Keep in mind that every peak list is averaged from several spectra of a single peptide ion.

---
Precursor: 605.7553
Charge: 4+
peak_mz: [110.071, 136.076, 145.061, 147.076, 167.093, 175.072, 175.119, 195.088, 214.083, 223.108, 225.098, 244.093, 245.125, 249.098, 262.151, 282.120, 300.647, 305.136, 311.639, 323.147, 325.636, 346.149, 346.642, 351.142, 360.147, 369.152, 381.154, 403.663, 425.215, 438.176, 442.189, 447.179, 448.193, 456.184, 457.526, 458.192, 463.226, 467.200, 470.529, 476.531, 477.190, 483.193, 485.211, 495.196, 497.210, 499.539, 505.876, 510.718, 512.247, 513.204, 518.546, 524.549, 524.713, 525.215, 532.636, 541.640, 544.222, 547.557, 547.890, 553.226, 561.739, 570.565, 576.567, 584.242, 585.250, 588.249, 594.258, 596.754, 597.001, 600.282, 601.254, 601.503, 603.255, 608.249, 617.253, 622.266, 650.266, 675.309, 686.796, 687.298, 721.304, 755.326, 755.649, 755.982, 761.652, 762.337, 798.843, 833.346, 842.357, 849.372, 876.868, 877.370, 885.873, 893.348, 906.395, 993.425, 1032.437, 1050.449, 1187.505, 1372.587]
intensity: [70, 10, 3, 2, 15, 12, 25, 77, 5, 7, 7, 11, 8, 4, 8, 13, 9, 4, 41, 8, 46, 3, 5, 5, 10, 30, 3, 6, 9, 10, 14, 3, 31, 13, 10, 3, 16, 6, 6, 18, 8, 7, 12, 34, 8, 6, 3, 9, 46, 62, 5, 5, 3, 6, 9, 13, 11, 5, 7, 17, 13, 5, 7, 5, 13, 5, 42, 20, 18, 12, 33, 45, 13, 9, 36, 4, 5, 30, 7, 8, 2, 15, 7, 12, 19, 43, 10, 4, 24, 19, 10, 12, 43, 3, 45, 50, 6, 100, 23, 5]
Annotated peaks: y(1) +R at 175.119, y(2) +S at 262.151, y(3) +Y at 425.215, y(4) +S at 512.247, y(5) +Y at 675.309, y(6) +S at 762.337, y(7) +S at 849.372, y(8) +G at 906.395, y(9) +S at 993.425, y(10) +G at 1050.449, y(11) +H at 1187.505, y(11)++ at 594.258, y(13) +GQ at 1372.587, y(13)++ at 686.796, y(14)++ +H at 755.326, y(15)++ +S at 798.843, y(16)++ +S at 842.357, y(17)++ +S at 885.873, y(23)+++ at 761.652, b(2) +HG at 195.088, b(3) +S at 282.120, b(4) +S at 369.152, b(5) +S at 456.184, b(6) +G at 513.204, b(7) +H at 650.266, b(7)++ at 325.636, b(11)++ at 524.713, b(12)++ +G at 553.226, b(13)++ +Q at 617.253, b(14)+++ +H at 457.526, b(15)+++ +G at 476.531, b(17)+++ +SG at 524.549, y(2)-NH3 at 245.125, y(10)-H2O at 1032.437, y(11)-H2O++ at 585.250, y(16)-H2O++ at 833.346, y(17)-H2O++ at 876.868, b(4)-H2O at 351.142, b(5)-H2O at 438.176, b(6)-H2O at 495.196, b(8)-H2O++ at 360.147, b(9)-H2O++ at 403.663, b(10)-H2O at 893.348, b(10)-H2O++ at 447.179, b(12)-H2O++ at 544.222, b(13)-H2O++ at 608.249, a(2) at 167.093, a(6) at 485.211, a(7) at 622.266, precursor-H2O++++ at 601.254, precursor-NH3++++ at 601.503, internal-GS at 145.061, internal-SS-CO at 147.076, internal-SS at 175.072, internal-HS at 225.098, internal-HGQ at 323.147, imm(H) at 110.071, imm(Y) at 136.076, y(13)++ iso1 at 687.298, y(17)-H2O++ iso1 at 877.370
Suggested sequence: HGSSSGHSSSHGQHGSGSSYSYSR [0.99]
Chemical formula: C96H138N36O39; Monoisotopic mass: 2418.9922 Da; Bond coverage: 23 of 23

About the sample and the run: The specimen is from Homo sapiens. The technique used to fragment the peptides was HCD.